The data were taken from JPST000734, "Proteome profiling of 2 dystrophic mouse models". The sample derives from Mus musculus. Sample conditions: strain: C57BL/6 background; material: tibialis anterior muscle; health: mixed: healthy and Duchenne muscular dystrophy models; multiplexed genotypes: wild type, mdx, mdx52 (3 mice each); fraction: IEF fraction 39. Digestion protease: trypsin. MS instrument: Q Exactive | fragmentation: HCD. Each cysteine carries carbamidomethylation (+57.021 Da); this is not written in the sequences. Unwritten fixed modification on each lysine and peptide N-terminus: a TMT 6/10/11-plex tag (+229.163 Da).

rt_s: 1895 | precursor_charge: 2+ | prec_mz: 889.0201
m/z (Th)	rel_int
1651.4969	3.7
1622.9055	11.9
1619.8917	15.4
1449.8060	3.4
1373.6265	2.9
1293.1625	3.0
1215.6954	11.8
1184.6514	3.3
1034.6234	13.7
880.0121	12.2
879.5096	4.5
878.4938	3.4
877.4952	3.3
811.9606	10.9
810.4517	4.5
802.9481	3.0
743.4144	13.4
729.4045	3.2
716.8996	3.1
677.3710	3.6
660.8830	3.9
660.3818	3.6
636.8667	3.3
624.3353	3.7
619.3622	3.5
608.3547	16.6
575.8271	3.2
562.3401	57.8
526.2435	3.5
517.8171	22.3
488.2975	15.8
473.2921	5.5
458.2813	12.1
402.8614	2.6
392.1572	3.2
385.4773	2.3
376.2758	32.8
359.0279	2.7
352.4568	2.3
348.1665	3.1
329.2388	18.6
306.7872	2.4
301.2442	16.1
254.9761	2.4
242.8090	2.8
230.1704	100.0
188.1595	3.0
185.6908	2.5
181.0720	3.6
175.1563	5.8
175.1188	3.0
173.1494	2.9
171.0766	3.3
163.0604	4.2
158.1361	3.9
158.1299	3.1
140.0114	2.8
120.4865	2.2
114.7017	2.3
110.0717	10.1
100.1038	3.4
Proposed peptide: VEGLDKDGEK [99%]
Chemical formula: C69[13C]12H136N15[15N]3O25 | Calculated monoisotopic mass: 1776.0238 Da | Intensity explained: 68% | Bonds covered: 7 of 9 | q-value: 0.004 | Protein: Alpha-2-macroglobulin receptor-associated protein (Lrpap1, P55302) | Residues: 101-110 | Protein's organism: Mus musculus | Order not fixed by the main ion series: G3-D5
Annotation:
- y1, 376.2758
- y3, 562.3401
- y4, 677.3710
- y5, 1034.6234
- y5++, 517.8171
- y8++, 660.3818
- b1, 329.2388
- b2, 458.2813
- b5, 743.4144
- b7, 1215.6954
- b7++, 608.3547
- b8++, 636.8667
- y2-NH3, 488.2975
- a1, 301.2442
- p-H2O++, 880.0121
- int DK, 473.2921
- tag ion, 230.1704
- y8++ M+1, 660.8830